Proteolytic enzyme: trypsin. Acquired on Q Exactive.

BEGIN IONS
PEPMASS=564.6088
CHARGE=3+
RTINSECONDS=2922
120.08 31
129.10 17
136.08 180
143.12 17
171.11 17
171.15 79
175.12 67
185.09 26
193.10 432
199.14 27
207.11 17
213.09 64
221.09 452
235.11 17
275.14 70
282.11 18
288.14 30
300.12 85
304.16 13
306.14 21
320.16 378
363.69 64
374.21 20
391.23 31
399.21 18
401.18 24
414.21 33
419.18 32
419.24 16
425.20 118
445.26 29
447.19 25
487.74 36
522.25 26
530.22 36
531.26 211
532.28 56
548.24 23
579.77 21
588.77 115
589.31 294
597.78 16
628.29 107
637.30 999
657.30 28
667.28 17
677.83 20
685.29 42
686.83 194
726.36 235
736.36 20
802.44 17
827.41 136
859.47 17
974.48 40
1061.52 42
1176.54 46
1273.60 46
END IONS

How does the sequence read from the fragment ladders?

Precursor record: m/z 564.6088 | charge 3+ | neutral mass 1690.805 Da.

y ladder (C-terminus first), start = water + proton (19.018):
y1 175.12: +156.10 = R
y3 374.21: +199.09 = a gap that could be A + Q
y4 445.26: +71.05 = A
y5 532.28: +87.02 = S
y6 589.31: +57.03 = G
y7 726.36: +137.05 = H
y8 827.41: +101.05 = T
y9 974.48: +147.07 = F
y10 1061.52: +87.04 = S
y11 1176.54: +115.02 = D
y12 1273.60: +97.06 = P
Gap from the last y ion to MH+: 418.21 = unidentified residues

b series, reading in from the N-terminus, initial value a proton (1.007):
b2 221.09: +220.08 = a gap that could be G + Y
b3 320.16: +99.07 = V

Given the precursor mass, the b ion at 320.16 and the y ion at 1273.60 break bonds that are 99.06 apart: V

Partial sequence: [220.08 Da]VVPDSFTHGSA[199.09 Da]R.

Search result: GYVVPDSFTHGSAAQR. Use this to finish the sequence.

220.08 = GY (calculated 220.085)
199.09 = AQ (calculated 199.096)
The whole peptide comes to 1690.806 Da, against 1690.805 measured.

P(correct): 0.99
Explained peaks: 120.08 (imm(F)) | 136.08 (imm(Y)) | 171.15 (int. VV-CO) | 175.12 (y1+) | 185.09 (int. PD-CO) | 193.10 (a2+) | 199.14 (int. VV) | 207.11 (int. SF-CO) | 213.09 (int. PD) | 221.09 (b2+) | 235.11 (int. SF) | 282.11 (int. PDS-H2O) | 300.12 (int. PDS) | 320.16 (b3+) | 363.69 (y7++) | 374.21 (y3+) | 414.21 (y8++) | 445.26 (y4+) | 447.19 (int. PDSF) | 487.74 (y9++) | 522.25 (y10-H2O++) | 531.26 (y10++) | 532.28 (y5+) | 548.24 (int. PDSFT) | 579.77 (y11-H2O++) | 588.77 (y11++) | 589.31 (y6+) | 628.29 (y12-H2O++) | 637.30 (y12++) | 677.83 (y13-H2O++) | 686.83 (y13++) | 726.36 (y7+) | 736.36 (y14++) | 827.41 (y8+) | 974.48 (y9+) | 1061.52 (y10+) | 1176.54 (y11+) | 1273.60 (y12+)